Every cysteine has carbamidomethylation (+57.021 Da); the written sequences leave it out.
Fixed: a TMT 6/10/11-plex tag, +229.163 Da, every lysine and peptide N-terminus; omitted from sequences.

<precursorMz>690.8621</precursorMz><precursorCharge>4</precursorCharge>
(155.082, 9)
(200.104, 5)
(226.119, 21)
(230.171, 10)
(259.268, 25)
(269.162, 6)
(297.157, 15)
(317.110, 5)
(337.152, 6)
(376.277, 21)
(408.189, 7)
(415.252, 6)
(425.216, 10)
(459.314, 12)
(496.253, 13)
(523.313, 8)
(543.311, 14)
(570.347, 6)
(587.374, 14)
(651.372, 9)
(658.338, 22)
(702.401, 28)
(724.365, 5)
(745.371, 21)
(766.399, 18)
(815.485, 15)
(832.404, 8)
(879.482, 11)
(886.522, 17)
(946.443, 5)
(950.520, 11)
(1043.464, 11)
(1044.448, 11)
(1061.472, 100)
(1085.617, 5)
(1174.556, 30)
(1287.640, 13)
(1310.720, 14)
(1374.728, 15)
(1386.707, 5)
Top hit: ANQN(deam)SSNDLLVPGAAQAIDQM(ox)K (confident, 98%)
Mods: deamidation on N4 and oxidation on M21
Formula: C110[13C]8H196N30[15N]2O41S
Theoretical neutral mass: 2759.4166 Da
Error: +1.0 ppm
Cleavages seen: 16 of 21
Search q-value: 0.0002
From protein: Small, acid-soluble spore protein B (sspB, P04832)
Residues: 2-23
Precursor neutral mass: 2759.419 Da
Order taken from the database: A1-N2, P12-Q16
Assigned peaks:
(155.082, 9) = int PG
(200.104, 5) = int AQ
(226.119, 21) = int PGA
(230.171, 10) = whole tag
(259.268, 25) = unknown
(269.162, 6) = unknown
(297.157, 15) = int PGAA
(317.110, 5) = int SND
(337.152, 6) = unknown
(376.277, 21) = y1
(408.189, 7) = unknown
(415.252, 6) = b2
(425.216, 10) = int PGAAQ
(459.314, 12) = y2-CH4SO
(496.253, 13) = int PGAAQA
(523.313, 8) = y2
(543.311, 14) = b3
(570.347, 6) = unknown
(587.374, 14) = y3-CH4SO
(651.372, 9) = y3
(658.338, 22) = b4
(702.401, 28) = y4-CH4SO
(724.365, 5) = unknown
(745.371, 21) = b5
(766.399, 18) = y4
(815.485, 15) = y5-CH4SO
(832.404, 8) = b6
(879.482, 11) = y5
(886.522, 17) = y6-CH4SO
(946.443, 5) = b7
(950.520, 11) = y6
(1043.464, 11) = b8-H2O
(1044.448, 11) = b8-NH3
(1061.472, 100) = b8
(1085.617, 5) = y8-CH4SO
(1174.556, 30) = b9
(1287.640, 13) = b10
(1310.720, 14) = unknown
(1374.728, 15) = y11
(1386.707, 5) = b11

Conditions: Taxonomy: Bacillus subtilis PY79. Conditions of this sample: strain: PY79; material: mature spores; extract: high pH reversed-phase peptide fraction; fraction: 3. Enzyme: trypsin. Instrument of acquisition: Orbitrap Fusion.